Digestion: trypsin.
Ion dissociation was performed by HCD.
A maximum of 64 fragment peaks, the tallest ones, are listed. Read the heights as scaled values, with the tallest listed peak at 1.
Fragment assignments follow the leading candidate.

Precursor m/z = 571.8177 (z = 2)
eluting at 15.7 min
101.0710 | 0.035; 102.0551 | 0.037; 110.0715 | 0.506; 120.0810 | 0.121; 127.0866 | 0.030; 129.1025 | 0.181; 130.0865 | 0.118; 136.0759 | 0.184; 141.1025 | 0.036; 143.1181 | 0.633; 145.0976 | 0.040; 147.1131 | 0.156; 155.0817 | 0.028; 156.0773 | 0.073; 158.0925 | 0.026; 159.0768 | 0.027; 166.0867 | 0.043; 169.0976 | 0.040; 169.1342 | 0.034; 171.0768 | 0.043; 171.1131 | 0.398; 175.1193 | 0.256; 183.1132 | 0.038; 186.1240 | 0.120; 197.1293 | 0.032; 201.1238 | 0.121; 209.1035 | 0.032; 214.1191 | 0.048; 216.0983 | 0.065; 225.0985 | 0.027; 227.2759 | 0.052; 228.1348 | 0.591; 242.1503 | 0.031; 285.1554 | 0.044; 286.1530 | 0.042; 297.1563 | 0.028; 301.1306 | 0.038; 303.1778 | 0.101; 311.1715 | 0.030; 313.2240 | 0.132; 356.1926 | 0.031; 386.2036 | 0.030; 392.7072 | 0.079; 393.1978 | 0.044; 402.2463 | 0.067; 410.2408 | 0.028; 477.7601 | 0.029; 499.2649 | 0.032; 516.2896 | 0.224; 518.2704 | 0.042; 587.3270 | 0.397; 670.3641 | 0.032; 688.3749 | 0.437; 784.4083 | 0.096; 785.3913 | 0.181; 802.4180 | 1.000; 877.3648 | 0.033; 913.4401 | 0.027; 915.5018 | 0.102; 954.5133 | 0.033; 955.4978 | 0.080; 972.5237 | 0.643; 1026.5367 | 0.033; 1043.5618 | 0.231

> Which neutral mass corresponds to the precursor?
By the relation M = (m/z − 1.00728) × 2, M is 1141.621 Da.

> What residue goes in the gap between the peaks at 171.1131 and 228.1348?
Gap 57.0217: glycine (G), residue mass 57.0215.

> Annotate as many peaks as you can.
175.12 = y1, 303.18 = y2, 402.25 = y3, 516.29 = y4, 587.33 = y5, 688.37 = y6, 802.42 = y7, 915.50 = y8, 972.52 = y9, 1043.56 = y10, 171.11 = b2, 228.13 = b3, 158.09 = y1-NH3, 286.15 = y2-NH3, 499.26 = y4-NH3, 670.36 = y6-H2O, 784.41 = y7-H2O, 785.39 = y7-NH3, 392.71 = y7-H2O++, 393.20 = y7-NH3++, 954.51 = y9-H2O, 955.50 = y9-NH3, 477.76 = y9-H2O++, 1026.54 = y10-NH3, 143.12 = a2, 186.12 = int(NV-CO), 214.12 = int(NV), 216.10 = int(NT), 242.15 = int(AGL), 285.16 = int(GLN), 356.19 = int(AGLN), 386.20 = int(GLNT), 101.07 = immonium Q

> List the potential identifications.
{"VAGLNTANVQR": 0.99}

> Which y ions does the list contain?
y1, y2, y3, y4, y5, y6, y7, y8, y9 and y10.

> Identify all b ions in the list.
b2 and b3.

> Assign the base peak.
The signal at m/z 802.4180 is annotated y7: the last 7 residues (NTANVQR), charge 1+.

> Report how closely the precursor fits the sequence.
theoretical_mz=571.8175; error=+0.4 ppm.